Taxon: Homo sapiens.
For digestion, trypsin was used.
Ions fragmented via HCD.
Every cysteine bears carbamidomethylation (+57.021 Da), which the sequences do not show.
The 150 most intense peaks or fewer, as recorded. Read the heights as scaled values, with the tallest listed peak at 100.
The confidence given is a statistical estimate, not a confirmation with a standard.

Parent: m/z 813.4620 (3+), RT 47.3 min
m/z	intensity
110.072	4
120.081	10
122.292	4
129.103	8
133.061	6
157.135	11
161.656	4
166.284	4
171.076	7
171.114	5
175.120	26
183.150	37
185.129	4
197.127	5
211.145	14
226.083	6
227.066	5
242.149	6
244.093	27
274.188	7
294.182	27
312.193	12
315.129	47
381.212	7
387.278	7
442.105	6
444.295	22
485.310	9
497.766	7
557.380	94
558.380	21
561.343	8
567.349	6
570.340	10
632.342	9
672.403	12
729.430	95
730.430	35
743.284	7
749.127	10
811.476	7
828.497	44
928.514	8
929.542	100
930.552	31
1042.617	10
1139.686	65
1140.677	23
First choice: (+43.01)-LAQSRRTALATSPITVGDLGIVR (0.90)
Error: -5.1 ppm | Intensity explained: 76% | Backbone bonds with an ion: 11 of 22 | Species: Homo sapiens | Residues the ladder does not order: L1-S12
Fragment ions: 129.103 = a1 | 157.135 = internal AL-28 | 171.114 = internal LG | 175.120 = y1 | 183.150 = internal PI-28 | 185.129 = internal AL | 211.145 = internal PI | 274.188 = y2 | 294.182 = internal PIT-18 | 312.193 = internal PIT | 387.278 = y3 | 444.295 = y4 | 557.380 = y5 | 558.380 = y5 13C | 561.343 = y11-18(2+) | 570.340 = y11(2+) | 672.403 = y6 | 729.430 = y7 | 730.430 = y7 13C | 811.476 = y8-17 | 828.497 = y8 | 929.542 = y9 | 930.552 = y9 13C | 1042.617 = y10 | 1139.686 = y11